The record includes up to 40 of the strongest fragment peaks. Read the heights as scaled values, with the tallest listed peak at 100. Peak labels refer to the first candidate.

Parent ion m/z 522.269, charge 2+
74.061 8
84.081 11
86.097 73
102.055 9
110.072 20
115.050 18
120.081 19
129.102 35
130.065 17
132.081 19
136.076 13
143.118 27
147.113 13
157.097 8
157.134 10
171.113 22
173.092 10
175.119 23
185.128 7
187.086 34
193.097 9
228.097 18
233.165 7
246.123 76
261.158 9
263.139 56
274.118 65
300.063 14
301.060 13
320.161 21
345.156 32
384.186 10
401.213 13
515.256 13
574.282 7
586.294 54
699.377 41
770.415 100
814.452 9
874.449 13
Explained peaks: 86.097 imm. L/I; 102.055 imm. E; 157.134 AI-CO internal; 175.119 y1; 185.128 AI internal; 246.123 a2; 274.118 b2; 345.156 b3; 384.186 y3-NH3; 401.213 y3; 515.256 y4; 586.294 y5; 699.377 y6; 770.415 y7
Proposed peptides: {"SWAIANPER": "confident"}
Calculated mass: 1042.5196 Da; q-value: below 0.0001; Protein match: HlyC/CorC family transporter (Pden_3114, A1B6Q1); Position in protein: 127-135; Residues the ladder does not order: S1-W2, P7-E8

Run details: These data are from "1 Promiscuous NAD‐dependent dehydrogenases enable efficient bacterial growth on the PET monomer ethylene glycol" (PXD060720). The sample was obtained from Paracoccus denitrificans SD1. Experimental condition: material: cells. enzyme=trypsin. How were the spectra acquired? On Orbitrap Exploris 480, using HCD.